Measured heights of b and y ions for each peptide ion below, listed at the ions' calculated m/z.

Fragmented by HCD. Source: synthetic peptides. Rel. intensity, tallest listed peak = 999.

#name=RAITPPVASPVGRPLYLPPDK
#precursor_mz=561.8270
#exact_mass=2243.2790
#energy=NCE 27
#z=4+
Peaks
676.390(999) = y12²⁺
755.425(759) = y14²⁺
270.169(490) = b5²⁺
442.277(470) = b4
719.906(470) = y13²⁺
318.695(450) = b6²⁺
451.263(420) = y12³⁺
735.451(320) = b7
456.245(280) = y4
403.748(220) = b8²⁺
806.488(170) = b8
601.677(160) = y17³⁺
804.959(160) = y15²⁺
368.229(130) = b7²⁺
853.485(130) = y16²⁺
627.864(120) = y11²⁺
447.264(100) = b9²⁺
578.330(100) = y10²⁺
480.273(80) = y13³⁺
893.520(80) = b9
569.329(50) = y5
147.113(40) = y1
539.330(40) = b5
341.230(30) = b3
845.477(30) = y7
359.193(20) = y3
942.529(20) = y8
221.642(10) = b4²⁺
732.393(10) = y6
838.486(10) = b16²⁺
$$$$

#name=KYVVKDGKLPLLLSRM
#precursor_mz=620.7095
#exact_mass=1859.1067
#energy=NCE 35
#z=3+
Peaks
829.496(999) = y7
619.360(500) = y5
506.276(262) = y4
415.252(214) = y7²⁺
732.444(214) = y6
150.058(190) = y1
942.581(107) = y8
393.191(83) = y3
516.316(71) = b9²⁺
685.913(71) = y12²⁺
790.446(71) = b7
292.166(59) = b2
391.234(59) = b3
1031.625(59) = b9
490.302(48) = b4
735.447(48) = y13²⁺
784.981(48) = y14²⁺
1127.697(48) = y10
1242.724(48) = y11
918.541(36) = b8
459.774(24) = b8²⁺
866.513(24) = y15²⁺
$$$$

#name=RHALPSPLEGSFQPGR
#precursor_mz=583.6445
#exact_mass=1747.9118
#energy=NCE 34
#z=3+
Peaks
748.374(999) = y7
662.373(929) = b6
478.288(879) = b4
877.416(809) = y8
329.193(619) = y3
604.320(250) = y5
691.352(240) = y6
365.204(190) = b3
457.252(190) = y4
990.500(170) = y9
175.119(160) = y1
872.510(150) = b8
331.690(140) = b6²⁺
380.217(140) = b7²⁺
544.280(110) = y10²⁺
1087.553(100) = y10
239.648(60) = b4²⁺
436.759(60) = b8²⁺
1001.553(50) = b9
288.174(40) = b5²⁺
501.280(40) = b9²⁺
575.341(40) = b5
232.140(30) = y2
294.167(30) = b2
529.791(30) = b10²⁺
1174.585(30) = y11
165.100(20) = y3²⁺
587.796(20) = y11²⁺
728.383(20) = y14²⁺
1058.574(20) = b10
1145.606(20) = b11
573.307(10) = b11²⁺
759.397(10) = b14²⁺
$$$$

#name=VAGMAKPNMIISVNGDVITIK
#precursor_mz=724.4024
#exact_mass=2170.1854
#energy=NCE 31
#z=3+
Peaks
900.443(999) = b9
859.488(789) = y8
1045.589(669) = y10
1013.527(589) = b10
745.445(360) = y7
1158.673(360) = y11
171.113(350) = b2
361.245(350) = y3
958.557(270) = y9
769.403(220) = b8
474.329(210) = y4
573.397(180) = y5
147.113(170) = y1
228.134(160) = b3
450.725(160) = b9²⁺
558.307(120) = b6
1126.611(100) = b11
260.197(90) = y2
430.212(90) = b5
507.267(90) = b10²⁺
655.360(90) = b7
1001.047(80) = y19²⁺
1613.893(70) = y15
688.424(60) = y6
359.175(50) = b4
607.325(40) = b12²⁺
1036.566(40) = y20²⁺
1213.643(40) = b12
1271.757(40) = y12
385.205(30) = b8²⁺
807.450(20) = y15²⁺
907.016(20) = y17²⁺
563.809(10) = b11²⁺
$$$$

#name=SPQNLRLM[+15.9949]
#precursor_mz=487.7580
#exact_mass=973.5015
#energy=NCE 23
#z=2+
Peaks
444.242(999) = y7²⁺
662.365(549) = y5
790.424(490) = y6
435.238(290) = y3
185.092(270) = b2
395.716(270) = y6²⁺
548.323(190) = y4
696.379(190) = b6
279.137(150) = y2
809.463(100) = b7
166.053(90) = y1
427.194(90) = b4
540.278(90) = b5
348.693(80) = b6²⁺
313.151(40) = b3
$$$$

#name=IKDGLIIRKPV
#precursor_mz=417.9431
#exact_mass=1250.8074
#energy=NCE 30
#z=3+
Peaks
569.869(999) = y10²⁺
505.821(949) = y9²⁺
612.419(549) = y5
215.139(440) = y2
725.503(440) = y6
448.308(270) = y8²⁺
499.335(190) = y4
363.255(180) = y6²⁺
1010.636(170) = y9
895.609(140) = y8
419.797(100) = y7²⁺
527.319(90) = b5
414.235(80) = b4
242.186(70) = b2
306.713(70) = y5²⁺
118.086(50) = y1
343.234(50) = y3
357.213(50) = b3
838.587(40) = y7
519.345(30) = b9²⁺
640.403(20) = b6
$$$$

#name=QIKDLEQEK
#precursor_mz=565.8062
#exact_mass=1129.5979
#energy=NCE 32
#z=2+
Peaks
889.463(999) = y7
761.368(833) = y6
646.341(500) = y5
147.113(416) = y1
445.235(375) = y7²⁺
276.155(250) = y2
533.257(250) = y4
404.214(208) = y3
242.150(125) = b2
501.777(83) = y8²⁺
727.398(83) = b6
984.500(42) = b8
1002.547(42) = y8
$$$$

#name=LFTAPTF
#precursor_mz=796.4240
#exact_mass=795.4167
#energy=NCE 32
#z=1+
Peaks
364.187(999) = y3
267.134(280) = y2
261.160(220) = b2
362.207(210) = b3
435.224(120) = y4
166.086(60) = y1
$$$$

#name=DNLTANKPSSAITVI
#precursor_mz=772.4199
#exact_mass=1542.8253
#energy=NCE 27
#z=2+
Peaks
657.338(999) = b13²⁺
230.077(922) = b2
231.170(666) = y2
343.161(640) = b3
1099.538(615) = b11
444.209(538) = b4
550.273(487) = b11²⁺
1212.622(435) = b12
606.815(282) = b12²⁺
332.218(256) = y3
1313.670(230) = b13
629.289(179) = b6
757.384(179) = b7
515.246(154) = b5
1201.679(154) = y12
514.754(102) = b10²⁺
787.456(102) = y8
1028.501(102) = b10
1029.594(102) = y10
132.102(77) = y1
706.873(77) = b14²⁺
941.469(77) = b9
915.551(51) = y9
445.302(26) = y4
$$$$

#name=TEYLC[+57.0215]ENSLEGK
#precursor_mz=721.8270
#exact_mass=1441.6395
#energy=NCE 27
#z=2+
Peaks
936.409(999) = y8
231.098(799) = b2
1212.557(609) = y10
1049.493(559) = y9
394.161(490) = b3
776.378(240) = y7
204.134(230) = y2
606.782(180) = y10²⁺
647.336(180) = y6
333.177(120) = y3
533.293(90) = y5
468.708(80) = y8²⁺
507.245(70) = b4
525.250(70) = y9²⁺
147.113(60) = y1
446.261(30) = y4
$$$$

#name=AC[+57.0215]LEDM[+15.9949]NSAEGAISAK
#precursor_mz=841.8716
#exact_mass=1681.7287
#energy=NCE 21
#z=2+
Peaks
305.182(999) = y3
726.338(768) = y14²⁺
1209.542(461) = y12
232.075(384) = b2
418.266(384) = y4
546.325(384) = y6
345.159(307) = b3
474.202(307) = b4
947.479(307) = y10
1338.584(307) = y13
1378.561(307) = b13
675.367(230) = y7
746.404(230) = y8
1094.515(230) = y11
147.113(154) = y1
218.150(154) = y2
589.229(154) = b5
736.264(154) = b6
806.353(154) = y15²⁺
850.307(154) = b7
1137.419(154) = b10
1265.477(154) = b12
1451.668(154) = y14
$$$$

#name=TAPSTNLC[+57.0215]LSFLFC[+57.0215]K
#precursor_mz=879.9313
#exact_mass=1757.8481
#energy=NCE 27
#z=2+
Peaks
793.889(999) = y13²⁺
1074.511(230) = y8
1305.651(210) = b12
307.143(190) = y2
454.212(160) = y3
801.396(150) = y6
914.480(120) = y7
1187.595(80) = y9
567.296(70) = y4
1402.686(70) = y11
829.407(50) = y14²⁺
1301.638(50) = y10
1586.771(50) = y13
147.113(40) = y1
714.364(40) = y5
1489.718(40) = y12
$$$$